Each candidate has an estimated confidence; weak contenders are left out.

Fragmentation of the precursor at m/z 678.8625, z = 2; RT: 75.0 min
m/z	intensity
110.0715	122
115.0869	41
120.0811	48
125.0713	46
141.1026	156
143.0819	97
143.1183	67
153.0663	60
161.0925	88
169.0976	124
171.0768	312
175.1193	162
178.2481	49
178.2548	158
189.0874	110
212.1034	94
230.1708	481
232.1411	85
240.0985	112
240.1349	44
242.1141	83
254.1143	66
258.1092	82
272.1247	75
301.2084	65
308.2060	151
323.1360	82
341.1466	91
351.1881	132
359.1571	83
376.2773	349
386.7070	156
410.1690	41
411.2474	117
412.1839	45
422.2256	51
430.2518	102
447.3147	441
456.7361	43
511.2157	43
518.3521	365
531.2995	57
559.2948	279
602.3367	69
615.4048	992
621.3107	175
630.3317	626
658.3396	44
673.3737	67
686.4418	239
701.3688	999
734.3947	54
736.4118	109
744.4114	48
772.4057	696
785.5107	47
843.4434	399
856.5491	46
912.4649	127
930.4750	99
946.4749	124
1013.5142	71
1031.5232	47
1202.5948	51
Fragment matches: 110.0715 (imm H); 120.0811 (imm F); 175.1193 (y1); 230.1708 (intact tag); 411.2474 (y3); 621.3107 (b3); 734.3947 (b4); 736.4118 (y6); 946.4749 (b6)
Proposed sequence: (tmt)-FEDLPDVHR (90%)
Modified residues: a TMT 6/10/11-plex tag on the N-terminus | Monoisotopic mass: 1355.7037 Da | Error: +5.0 ppm | Matched intensity: 13% | Bonds covered: 4 of 8 | From protein: Flavin reductase domain protein FMN-binding (Dhaf_2394, B8FTI9) | Location: 152-160 | Residues whose order the peaks leave open: F1-D3, P5-D6, V7-H8

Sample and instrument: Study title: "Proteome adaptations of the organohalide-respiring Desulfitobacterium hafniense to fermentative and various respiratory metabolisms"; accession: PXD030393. Sample species: Desulfitobacterium hafniense DCB-2. Sample conditions: strain: DCB-2; material: cells; extract: OFF-Gel peptide fraction; fraction: 02. Proteolytic enzyme: trypsin. Instrument used: Orbitrap Fusion Lumos. Fragmentation used: HCD.